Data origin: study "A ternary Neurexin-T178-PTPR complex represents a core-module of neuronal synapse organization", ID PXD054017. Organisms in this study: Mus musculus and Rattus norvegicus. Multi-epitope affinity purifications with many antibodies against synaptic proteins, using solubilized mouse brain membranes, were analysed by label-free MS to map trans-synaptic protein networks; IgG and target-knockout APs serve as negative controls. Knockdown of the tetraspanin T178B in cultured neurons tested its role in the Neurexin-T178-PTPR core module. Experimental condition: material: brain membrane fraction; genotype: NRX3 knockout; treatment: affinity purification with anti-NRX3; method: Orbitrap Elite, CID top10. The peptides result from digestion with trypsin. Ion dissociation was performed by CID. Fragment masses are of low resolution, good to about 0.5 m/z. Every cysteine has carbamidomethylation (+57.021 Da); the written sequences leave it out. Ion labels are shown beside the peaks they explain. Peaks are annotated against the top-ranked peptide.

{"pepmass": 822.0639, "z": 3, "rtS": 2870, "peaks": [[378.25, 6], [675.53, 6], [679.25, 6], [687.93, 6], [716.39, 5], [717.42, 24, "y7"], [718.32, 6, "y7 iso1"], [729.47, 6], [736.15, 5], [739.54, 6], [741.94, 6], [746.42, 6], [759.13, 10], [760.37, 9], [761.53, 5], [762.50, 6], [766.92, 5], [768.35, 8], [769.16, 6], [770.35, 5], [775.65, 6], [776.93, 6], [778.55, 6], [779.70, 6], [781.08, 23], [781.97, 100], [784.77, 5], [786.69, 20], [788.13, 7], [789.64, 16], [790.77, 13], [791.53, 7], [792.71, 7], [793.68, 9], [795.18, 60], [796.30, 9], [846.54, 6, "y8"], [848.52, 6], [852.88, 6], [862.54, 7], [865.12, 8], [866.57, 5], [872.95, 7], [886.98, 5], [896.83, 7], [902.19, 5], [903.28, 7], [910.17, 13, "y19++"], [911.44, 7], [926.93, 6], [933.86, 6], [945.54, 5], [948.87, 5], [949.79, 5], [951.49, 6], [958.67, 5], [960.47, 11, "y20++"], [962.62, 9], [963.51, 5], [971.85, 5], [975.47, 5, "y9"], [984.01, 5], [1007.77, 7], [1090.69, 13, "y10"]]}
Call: STVSGLTSGSGGLGNVDEEPTSVTGR (prob. 90%)
Mods: none
Formula: C99H166N30O43
Monoisotopic mass: 2463.1725 Da
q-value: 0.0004
From protein: Bridge-like lipid transfer protein family member 1 (Bltp1, A2AAE1)
Precursor neutral mass: 2463.170 Da